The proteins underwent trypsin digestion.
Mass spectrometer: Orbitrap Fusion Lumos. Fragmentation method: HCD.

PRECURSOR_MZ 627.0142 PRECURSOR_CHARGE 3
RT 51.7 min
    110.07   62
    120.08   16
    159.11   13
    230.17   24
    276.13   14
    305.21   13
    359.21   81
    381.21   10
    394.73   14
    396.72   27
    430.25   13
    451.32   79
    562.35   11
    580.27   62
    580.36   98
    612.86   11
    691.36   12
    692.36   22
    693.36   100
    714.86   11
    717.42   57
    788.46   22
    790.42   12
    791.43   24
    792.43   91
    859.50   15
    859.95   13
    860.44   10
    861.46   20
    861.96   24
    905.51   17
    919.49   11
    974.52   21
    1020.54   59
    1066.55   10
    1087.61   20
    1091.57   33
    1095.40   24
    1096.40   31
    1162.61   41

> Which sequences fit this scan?
1. (+304.21)-C(+57.02)DLVLDAAHEK(+304.21), probability 99%

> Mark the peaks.
110.07,imm H
305.21,whole tag
359.21,y3^2
394.73,y4^2
430.25,y5^2
451.32,y1
562.35,y2-H2O
580.27,b2
580.36,y2
693.36,b3
714.86,b10^2
717.42,y3
788.46,y4
792.43,b4
859.50,y5
905.51,b5
974.52,y6
1020.54,b6
1087.61,y7
1091.57,b7
1162.61,b8